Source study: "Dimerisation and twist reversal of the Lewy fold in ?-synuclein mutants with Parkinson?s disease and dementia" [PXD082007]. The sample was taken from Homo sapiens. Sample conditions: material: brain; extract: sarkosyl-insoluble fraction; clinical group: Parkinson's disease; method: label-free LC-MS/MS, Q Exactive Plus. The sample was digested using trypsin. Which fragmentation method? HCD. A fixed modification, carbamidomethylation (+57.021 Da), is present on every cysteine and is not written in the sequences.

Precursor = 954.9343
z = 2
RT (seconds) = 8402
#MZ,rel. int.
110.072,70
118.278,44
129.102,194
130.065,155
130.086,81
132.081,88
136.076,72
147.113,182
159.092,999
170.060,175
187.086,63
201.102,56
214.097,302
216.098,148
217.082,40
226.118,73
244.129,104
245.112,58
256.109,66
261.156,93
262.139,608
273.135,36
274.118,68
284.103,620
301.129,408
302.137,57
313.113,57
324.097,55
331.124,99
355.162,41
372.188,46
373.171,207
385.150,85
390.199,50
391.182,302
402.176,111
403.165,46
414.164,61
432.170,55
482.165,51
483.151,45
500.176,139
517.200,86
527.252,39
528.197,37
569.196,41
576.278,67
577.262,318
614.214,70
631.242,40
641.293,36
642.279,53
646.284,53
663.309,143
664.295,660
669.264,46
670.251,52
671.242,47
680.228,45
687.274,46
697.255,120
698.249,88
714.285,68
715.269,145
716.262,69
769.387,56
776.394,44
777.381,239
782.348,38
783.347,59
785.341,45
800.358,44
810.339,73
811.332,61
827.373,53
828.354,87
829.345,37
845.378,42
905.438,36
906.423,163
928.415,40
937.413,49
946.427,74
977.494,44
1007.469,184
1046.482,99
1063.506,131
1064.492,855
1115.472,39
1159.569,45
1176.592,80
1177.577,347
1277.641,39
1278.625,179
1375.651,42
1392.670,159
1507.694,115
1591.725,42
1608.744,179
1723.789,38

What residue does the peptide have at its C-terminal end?
K, that is, lysine.

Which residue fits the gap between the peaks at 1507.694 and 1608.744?
The difference is 101.050, which corresponds to threonine (T), residue mass 101.048.

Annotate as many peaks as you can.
{"y1-H2O": 129.102, "y1-NH3": 130.086, "y1": 147.113, "imm W": 159.092, "int. NT": 216.098, "int. TD": 217.082, "y2-H2O": 244.129, "y2-NH3": 245.112, "int. SW-H2O": 256.109, "y2": 262.139, "a2": 273.135, "int. SW": 274.118, "b2-NH3": 284.103, "b2": 301.129, "int. NTD-H2O": 313.113, "int. NTD": 331.124, "y3-H2O": 373.171, "b3-NH3": 385.150, "y3": 391.182, "b3": 402.176, "int. SWE": 403.165, "int. TDNT": 432.170, "b4-NH3": 500.176, "b4": 517.200, "y4": 577.262, "b5-NH3": 614.214, "b5": 631.242, "y5-H2O": 646.284, "y5": 664.295, "b6-H2O": 714.285, "b6-NH3": 715.269, "y6": 777.381, "b7-H2O": 827.373, "b7-NH3": 828.354, "b7": 845.378, "y7": 906.423, "p-NH3²⁺": 946.427, "y8": 1007.469, "y9-H2O": 1046.482, "y9": 1064.492, "b10-NH3": 1115.472, "y10-H2O": 1159.569, "y10": 1177.577, "y11": 1278.625, "y12-NH3": 1375.651, "y12": 1392.670, "y13": 1507.694, "y14-NH3": 1591.725, "y14": 1608.744}

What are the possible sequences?
WNTDNTLGTEISWEN[+0.9840]K 0.95

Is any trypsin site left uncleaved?
Count: 0.

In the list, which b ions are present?
b2, b3, b4, b5 and b7.

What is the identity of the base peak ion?
That's imm W at m/z 159.092, in other words the immonium ion of tryptophan.